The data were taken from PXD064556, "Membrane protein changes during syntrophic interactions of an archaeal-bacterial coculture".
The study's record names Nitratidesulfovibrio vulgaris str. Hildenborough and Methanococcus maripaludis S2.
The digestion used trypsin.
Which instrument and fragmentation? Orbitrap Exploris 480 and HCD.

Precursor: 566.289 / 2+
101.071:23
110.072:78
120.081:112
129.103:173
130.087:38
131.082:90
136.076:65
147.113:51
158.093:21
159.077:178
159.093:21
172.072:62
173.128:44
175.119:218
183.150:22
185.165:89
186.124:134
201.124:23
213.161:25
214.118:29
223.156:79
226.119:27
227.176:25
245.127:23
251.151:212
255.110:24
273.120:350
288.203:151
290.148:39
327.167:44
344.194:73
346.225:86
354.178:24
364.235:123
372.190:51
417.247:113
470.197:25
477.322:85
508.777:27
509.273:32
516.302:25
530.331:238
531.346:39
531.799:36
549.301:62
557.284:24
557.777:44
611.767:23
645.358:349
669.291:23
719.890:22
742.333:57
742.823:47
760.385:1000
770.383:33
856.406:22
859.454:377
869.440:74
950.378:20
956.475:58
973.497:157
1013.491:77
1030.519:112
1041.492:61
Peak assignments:
  175.119 y1 +R
  288.203 y2 +L
  417.247 y3 +E
  530.331 y4 +L
  645.358 y5 +D
  760.385 y6 +D
  859.454 y7 +V
  973.497 y8 +N
  1030.519 y9 +G
  159.077 b2 +TG
  273.120 b3 +N
  372.190 b4 +V
  158.093 y1-NH3
  956.475 y8-NH3
  1013.491 y9-NH3
  255.110 b3-H2O
  354.178 b4-H2O
  131.082 a2
  245.127 a3
  344.194 a4
  557.284 precursor-H2O++
  557.777 precursor-NH3++
  172.072 GN internal
  186.124 NV-CO internal
  214.118 NV internal
Assignment: TGNVDDLELR
ID confidence: very high
PTMs: none
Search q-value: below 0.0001